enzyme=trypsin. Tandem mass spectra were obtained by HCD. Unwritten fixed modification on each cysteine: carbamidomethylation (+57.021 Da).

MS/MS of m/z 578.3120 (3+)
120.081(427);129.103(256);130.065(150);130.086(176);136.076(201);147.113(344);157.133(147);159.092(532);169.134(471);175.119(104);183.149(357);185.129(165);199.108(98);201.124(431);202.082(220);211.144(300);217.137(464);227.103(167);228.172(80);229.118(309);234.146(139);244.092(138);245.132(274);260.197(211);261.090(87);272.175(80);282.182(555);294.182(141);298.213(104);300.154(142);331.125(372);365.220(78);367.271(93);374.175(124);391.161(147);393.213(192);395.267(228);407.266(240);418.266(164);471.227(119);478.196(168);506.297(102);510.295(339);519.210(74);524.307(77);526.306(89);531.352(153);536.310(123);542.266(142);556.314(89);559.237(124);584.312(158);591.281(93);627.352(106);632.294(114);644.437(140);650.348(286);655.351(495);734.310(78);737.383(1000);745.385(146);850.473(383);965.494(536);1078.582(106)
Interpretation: LMEPLALDLSNEFLK (0.99)
Modified residues: none | Molecular formula: C79H129N17O24S | Monoisotopic mass: 1731.9117 Da | Matched intensity: 56% | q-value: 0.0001 | Order taken from the database: L1-M2
Fragment ions:
147.113,y1
260.197,y2
407.266,y3
536.310,y4
650.348,y5
737.383,y6
850.473,y7
965.494,y8
1078.582,y9
245.132,b2
374.175,b3
471.227,b4
584.312,b5
655.351,b6
129.103,y1-H2O
130.086,y1-NH3
217.137,a2
556.314,a5
627.352,a6
282.182,internal-PLA
298.213,internal-LAL
300.154,internal-ALD
331.125,internal-SNE
391.161,internal-NEF
395.267,internal-PLAL
478.196,internal-SNEF
510.295,internal-PLALD
120.081,immonium F